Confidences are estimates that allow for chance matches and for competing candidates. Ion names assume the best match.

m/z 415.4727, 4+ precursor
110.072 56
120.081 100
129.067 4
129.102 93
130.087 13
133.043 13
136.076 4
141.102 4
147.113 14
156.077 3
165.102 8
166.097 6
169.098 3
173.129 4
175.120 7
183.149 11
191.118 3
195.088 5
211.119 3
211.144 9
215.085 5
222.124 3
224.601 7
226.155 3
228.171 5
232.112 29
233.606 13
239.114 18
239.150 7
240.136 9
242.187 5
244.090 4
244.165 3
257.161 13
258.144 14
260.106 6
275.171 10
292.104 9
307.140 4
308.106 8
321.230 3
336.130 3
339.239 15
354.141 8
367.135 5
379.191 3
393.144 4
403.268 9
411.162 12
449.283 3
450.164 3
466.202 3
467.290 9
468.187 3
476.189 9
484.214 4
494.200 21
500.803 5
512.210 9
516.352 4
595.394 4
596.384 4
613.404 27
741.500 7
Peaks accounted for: y1 +K 147.113, y2 +Q 275.171, y3 +K 403.268, y4 +L 516.352, y5 +P 613.404, y6 +K 741.500, y8 2+ +C[Carbamidomethyl]V 500.803, b2 +HT 239.114, b3 +D 354.141, b4 +G 411.162, b5 +T 512.210, y1-H2O 129.102, y1-NH3 130.087, y2-H2O 257.161, y2-NH3 258.144, y5-NH3 596.384, b3-H2O 336.130, b5-H2O 494.200, a2 211.119, a5 484.214, PL-CO internal 183.149, PL internal 211.144, KP internal 226.155, VK internal 228.171, C[Carbamidomethyl]V-CO internal 232.112, LK internal 242.187, C[Carbamidomethyl]V internal 260.106, FC[Carbamidomethyl] internal 308.106, KPL internal 339.239, immonium H 110.072, immonium F 120.081, immonium C(cam) 133.043
Likeliest peptide: HTDGTFC[Carbamidomethyl]VKPLKQK
Assignment confidence: 0.99
Mass error: +0.4 ppm; Precursor neutral mass: 1657.862 Da; Order not shown by the fragments: H1-T2, C7-V8

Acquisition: The spectra were recorded with HCD fragmentation. Sample: chemically synthesised peptides.